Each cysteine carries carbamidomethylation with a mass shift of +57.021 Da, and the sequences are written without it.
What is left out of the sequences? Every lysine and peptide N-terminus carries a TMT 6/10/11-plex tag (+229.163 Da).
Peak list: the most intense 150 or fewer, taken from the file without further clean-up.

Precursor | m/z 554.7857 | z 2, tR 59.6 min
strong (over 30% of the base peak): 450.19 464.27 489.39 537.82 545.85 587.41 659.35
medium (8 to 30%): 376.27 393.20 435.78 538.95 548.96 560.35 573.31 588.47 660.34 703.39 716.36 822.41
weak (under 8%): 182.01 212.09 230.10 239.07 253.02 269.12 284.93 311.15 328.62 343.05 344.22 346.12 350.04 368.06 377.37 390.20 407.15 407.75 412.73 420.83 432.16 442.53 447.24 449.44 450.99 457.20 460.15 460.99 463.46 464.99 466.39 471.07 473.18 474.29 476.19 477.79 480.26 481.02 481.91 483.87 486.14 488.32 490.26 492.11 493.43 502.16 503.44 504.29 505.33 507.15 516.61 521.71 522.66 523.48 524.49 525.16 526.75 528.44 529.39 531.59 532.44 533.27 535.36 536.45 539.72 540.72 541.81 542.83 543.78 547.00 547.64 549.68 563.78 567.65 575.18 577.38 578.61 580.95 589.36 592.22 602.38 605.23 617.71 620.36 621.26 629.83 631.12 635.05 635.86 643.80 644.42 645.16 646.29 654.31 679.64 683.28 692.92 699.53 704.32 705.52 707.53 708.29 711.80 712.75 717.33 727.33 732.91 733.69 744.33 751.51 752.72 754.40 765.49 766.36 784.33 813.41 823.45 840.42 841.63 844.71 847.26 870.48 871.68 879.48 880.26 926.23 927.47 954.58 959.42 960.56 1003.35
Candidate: CVAVGPGGY (secure)
Modified residues: only the fixed ones; Molecular formula: C46[13C]4H78N11[15N]O14S; Precursor mass error: -1.6 ppm; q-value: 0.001; From protein: WD repeat-containing protein 1 (WDR1, O75083); Protein positions: 412-420; Species: Homo sapiens; Precursor neutral mass: 1107.557 Da; Stretches of unproven order: P6-G7
Fragment matches: 659.35 b4 | 450.19 y5 | 545.85 precursor-H2O^2+ | 489.39 b2 | 716.36 b5 | 393.20 y4 | 660.34 b4 13C | 560.35 b3 | 620.36 y7 | 490.26 b2 13C | 927.47 b8 | 870.48 b7 | 390.20 b1 | 717.33 b5 13C | 621.26 y7 13C | 871.68 b7 13C

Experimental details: The sample was sourced from Homo sapiens. The sample: fraction: 18. For digestion, trypsin was used. Fragment spectra were generated by CID and measured on Orbitrap Fusion Lumos. MS2 resolution: low (0.5 m/z tolerance).